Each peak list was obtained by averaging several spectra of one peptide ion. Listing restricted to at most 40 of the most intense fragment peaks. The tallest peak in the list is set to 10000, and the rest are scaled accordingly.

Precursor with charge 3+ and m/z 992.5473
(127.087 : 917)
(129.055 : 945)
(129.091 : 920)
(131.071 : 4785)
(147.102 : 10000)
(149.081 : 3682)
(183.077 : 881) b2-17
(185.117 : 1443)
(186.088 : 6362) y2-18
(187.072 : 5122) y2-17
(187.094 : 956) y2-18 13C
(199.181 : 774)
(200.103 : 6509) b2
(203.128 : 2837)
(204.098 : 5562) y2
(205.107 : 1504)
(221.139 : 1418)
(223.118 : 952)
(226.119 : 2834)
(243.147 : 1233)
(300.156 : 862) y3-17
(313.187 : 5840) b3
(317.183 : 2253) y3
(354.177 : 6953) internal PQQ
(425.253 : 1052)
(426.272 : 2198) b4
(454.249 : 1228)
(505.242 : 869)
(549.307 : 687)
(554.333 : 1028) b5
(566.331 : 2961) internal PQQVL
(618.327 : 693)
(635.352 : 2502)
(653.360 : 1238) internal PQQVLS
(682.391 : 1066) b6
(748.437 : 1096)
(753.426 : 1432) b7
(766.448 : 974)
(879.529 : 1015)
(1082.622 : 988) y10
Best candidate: AQIIQQAGNSVLSK(carb)ANQVPQQVLSLLQG (confidence 0.90)
Modified residues: carbamylation on K14 | Chemical formula: C128H219N39O42 | Share of listed intensity explained: 54% | Bonds covered: 9 of 27 | Order not fixed by the main ion series: A1-Q2, G8-V18, P19-L25, Q27-G28

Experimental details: Taxon: Escherichia coli. Frag. method: HCD.